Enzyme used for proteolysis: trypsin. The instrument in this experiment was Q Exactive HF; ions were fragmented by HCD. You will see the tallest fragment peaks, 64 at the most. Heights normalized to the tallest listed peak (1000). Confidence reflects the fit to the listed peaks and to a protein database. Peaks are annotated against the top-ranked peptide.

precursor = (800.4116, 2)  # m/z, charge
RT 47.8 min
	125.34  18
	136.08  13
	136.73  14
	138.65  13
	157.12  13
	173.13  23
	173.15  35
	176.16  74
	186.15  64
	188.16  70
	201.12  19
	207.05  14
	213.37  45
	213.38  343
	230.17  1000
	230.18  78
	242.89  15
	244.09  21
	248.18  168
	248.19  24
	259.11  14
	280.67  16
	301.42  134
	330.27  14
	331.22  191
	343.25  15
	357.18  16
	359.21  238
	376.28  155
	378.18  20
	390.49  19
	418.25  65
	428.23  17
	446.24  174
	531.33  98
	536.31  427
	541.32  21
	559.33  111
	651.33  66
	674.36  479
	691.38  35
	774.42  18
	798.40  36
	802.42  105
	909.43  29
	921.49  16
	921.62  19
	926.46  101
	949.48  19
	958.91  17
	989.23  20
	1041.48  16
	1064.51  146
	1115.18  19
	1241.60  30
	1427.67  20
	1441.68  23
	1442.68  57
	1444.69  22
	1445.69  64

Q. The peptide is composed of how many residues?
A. 9 residues long.

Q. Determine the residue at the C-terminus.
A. Lysine (K).

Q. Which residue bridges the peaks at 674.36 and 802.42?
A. A residue mass of 128.06, that of glutamine (Q), matches the observed gap of 128.06.

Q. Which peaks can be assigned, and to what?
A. [(376.28, "y(1)"), (536.31, "y(2)"), (651.33, "y(3)"), (798.40, "y(4)"), (926.46, "y(5)"), (1041.48, "y(6)"), (1241.60, "y(8)"), (359.21, "b(1)"), (446.24, "b(2)"), (559.33, "b(3)"), (674.36, "b(4)"), (802.42, "b(5)"), (949.48, "b(6)"), (1064.51, "b(7)"), (909.43, "y(5)-NH3"), (428.23, "b(2)-H2O"), (541.32, "b(3)-H2O"), (331.22, "a(1)"), (418.25, "a(2)"), (531.33, "a(3)"), (774.42, "a(5)"), (921.49, "a(6)"), (173.13, "SL-CO internal"), (201.12, "SL internal"), (244.09, "DQ internal"), (357.18, "LDQ internal"), (230.17, "intact tag")]

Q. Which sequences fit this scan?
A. (+229.16)-ESLDQFDC(+57.02)K(+229.16)
Chance of being right: 0.99